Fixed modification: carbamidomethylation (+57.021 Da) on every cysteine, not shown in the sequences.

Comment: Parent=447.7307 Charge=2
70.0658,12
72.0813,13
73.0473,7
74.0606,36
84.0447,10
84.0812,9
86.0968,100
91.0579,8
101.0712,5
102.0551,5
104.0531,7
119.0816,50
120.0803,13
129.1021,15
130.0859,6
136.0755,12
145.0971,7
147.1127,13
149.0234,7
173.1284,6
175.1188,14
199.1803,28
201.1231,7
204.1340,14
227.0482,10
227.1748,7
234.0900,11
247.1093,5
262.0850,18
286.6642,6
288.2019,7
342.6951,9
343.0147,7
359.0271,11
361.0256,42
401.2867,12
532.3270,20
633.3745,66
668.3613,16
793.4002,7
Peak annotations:
175.1188 → y_1
288.2019 → y_2
401.2867 → y_3
532.3270 → y_4
633.3745 → y_5
793.4002 → y_6
262.0850 → b_2
74.0606 → a_1
234.0900 → a_2
199.1803 → int(IL-CO)
227.1748 → int(IL)
86.0968 → imm. L/I
104.0531 → imm. M
Likeliest peptide: TCTMILR, confident, 99%
Error: +0.6 ppm
Explained intensity: 51%
Cleavages seen: 6 of 6
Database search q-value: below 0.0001
Species: Nezara viridula

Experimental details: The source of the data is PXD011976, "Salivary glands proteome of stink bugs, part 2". Sample: Nezara viridula. Recorded for this sample: material: salivary glands; sex and stage: mature female; extract: soluble protein extract, trypsin digest. The proteins had been digested by trypsin. Instrument | Q Exactive Plus.